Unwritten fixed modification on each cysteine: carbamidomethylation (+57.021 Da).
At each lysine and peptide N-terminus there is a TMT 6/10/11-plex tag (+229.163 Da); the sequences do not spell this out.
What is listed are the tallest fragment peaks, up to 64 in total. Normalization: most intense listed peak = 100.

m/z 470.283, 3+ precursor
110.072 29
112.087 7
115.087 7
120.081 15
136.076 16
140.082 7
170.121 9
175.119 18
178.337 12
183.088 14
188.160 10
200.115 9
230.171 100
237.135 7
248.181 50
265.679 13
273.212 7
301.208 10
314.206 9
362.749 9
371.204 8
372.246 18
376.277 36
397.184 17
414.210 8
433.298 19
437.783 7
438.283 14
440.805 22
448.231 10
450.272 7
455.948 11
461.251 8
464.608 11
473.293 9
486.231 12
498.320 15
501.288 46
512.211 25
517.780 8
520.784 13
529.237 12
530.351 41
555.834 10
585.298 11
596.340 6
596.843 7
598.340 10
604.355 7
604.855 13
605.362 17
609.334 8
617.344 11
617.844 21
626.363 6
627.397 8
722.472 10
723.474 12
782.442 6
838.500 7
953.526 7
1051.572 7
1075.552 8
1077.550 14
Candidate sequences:
* AAEPPSPPGK, very likely, 90%
Bond coverage: 8 of 9 | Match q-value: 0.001 | From protein: Titin (TTN, Q8WZ42) | Position in protein: 25136-25145 | Taxon: Homo sapiens | Measured neutral mass: 1407.827 Da
Annotation: 376.277 = y(1), 433.298 = y(2), 530.351 = y(3), 265.679 = y(3)^2, 314.206 = y(4)^2, 301.208 = b(1), 372.246 = b(2), 501.288 = b(3), 598.340 = b(4), 273.212 = a(1), 473.293 = a(3), 464.608 = p-17^3, 230.171 = intact tag

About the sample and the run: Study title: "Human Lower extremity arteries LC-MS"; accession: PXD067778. The sample was prepared from Homo sapiens. Recorded for this sample: material: lower extremity artery. The digestion used trypsin. The spectra come from TripleTOF 5600, and fragmentation was by HCD.